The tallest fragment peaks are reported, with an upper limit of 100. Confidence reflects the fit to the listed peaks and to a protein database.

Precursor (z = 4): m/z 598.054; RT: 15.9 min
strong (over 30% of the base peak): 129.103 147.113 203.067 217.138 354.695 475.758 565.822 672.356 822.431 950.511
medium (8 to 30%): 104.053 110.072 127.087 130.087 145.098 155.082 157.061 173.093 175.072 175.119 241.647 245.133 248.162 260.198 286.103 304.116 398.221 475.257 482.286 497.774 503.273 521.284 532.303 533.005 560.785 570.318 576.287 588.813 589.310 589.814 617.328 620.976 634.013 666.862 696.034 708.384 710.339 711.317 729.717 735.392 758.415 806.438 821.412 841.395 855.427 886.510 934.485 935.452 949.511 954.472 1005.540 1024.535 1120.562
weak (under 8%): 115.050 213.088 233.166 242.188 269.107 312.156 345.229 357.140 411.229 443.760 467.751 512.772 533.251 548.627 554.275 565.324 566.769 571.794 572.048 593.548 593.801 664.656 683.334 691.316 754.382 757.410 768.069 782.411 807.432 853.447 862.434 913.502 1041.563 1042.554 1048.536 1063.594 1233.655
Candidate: SDTADGAKPDVVIDAQATRTETK (0.99)
Modified residues: none | Calculated monoisotopic mass: 2388.1769 Da | Matched intensity: 44% | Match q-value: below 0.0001 | Protein: Sec-independent protein translocase protein TatB homolog (tatB, Q72D87) | Residues whose order the peaks leave open: S1-D2, G6-K8, P9-V11, A17-E21
Peak assignments: {"129.103": "y1-H2O", "822.431": "y15++", "672.356": "y19+++", "203.067": "b2", "147.113": "y1", "950.511": "y18++", "696.034": "y20+++", "729.717": "y21+++", "617.328": "y11++", "503.273": "y9++", "560.785": "y10++", "175.072": "a2", "248.162": "y2", "634.013": "y18+++", "806.438": "y7", "1120.562": "y10", "130.087": "y1-NH3", "666.862": "y12++", "286.103": "b3-H2O", "304.116": "b3", "1005.540": "y9", "913.502": "y17-NH3++", "312.156": "internal PDV", "593.801": "precursor-NH3++++", "593.548": "precursor-H2O++++", "467.751": "y8++", "1233.655": "y11", "411.229": "internal PDVV", "357.140": "b4-H2O", "548.627": "y15+++"}

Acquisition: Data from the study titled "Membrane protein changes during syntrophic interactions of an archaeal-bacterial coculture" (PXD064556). Species listed for the study: Nitratidesulfovibrio vulgaris str. Hildenborough and Methanococcus maripaludis S2. The sample: material: whole cells; medium: CCMA medium, anaerobic, 37 °C; time: stationary phase. Enzyme: trypsin. Instrument: Orbitrap Exploris 480; fragmentation: HCD.